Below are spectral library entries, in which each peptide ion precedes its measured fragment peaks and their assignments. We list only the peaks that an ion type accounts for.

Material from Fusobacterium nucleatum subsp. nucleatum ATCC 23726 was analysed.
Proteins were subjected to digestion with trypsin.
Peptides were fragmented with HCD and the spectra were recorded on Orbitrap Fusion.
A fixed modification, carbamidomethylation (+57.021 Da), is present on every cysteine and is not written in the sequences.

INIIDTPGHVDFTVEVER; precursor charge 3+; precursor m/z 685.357
175.119	122	y1
183.113	172	int TV-H2O
195.088	53	int GH
199.181	90	int II-CO
200.140	280	a2
201.124	53	int TV
209.140	52	int HV-CO
211.108	171	b2-NH3
217.082	34	int DT
227.176	46	int II
228.135	999	b2
229.118	134	int ID
237.135	69	int HV
292.141	193	int PGH
304.162	48	y2
330.167	39	int IDT
341.219	144	b3
342.203	34	int IID
391.210	74	int PGHV
393.188	49	int TPGH
403.231	113	y3
506.237	72	int PGHVD
532.274	81	y4
615.810	257	y10²⁺
631.341	72	y5
644.321	66	y11²⁺
692.848	460	y12²⁺
732.391	158	y6
743.372	169	y13²⁺
791.882	89	y14-H2O²⁺
800.884	74	y14²⁺
848.425	65	y15-H2O²⁺
857.427	106	y15²⁺
879.459	401	y7
994.486	717	y8
1093.553	550	y9
1230.614	103	y10
1287.634	171	y11
1384.688	300	y12
1600.765	53	y14
P(correct): 99%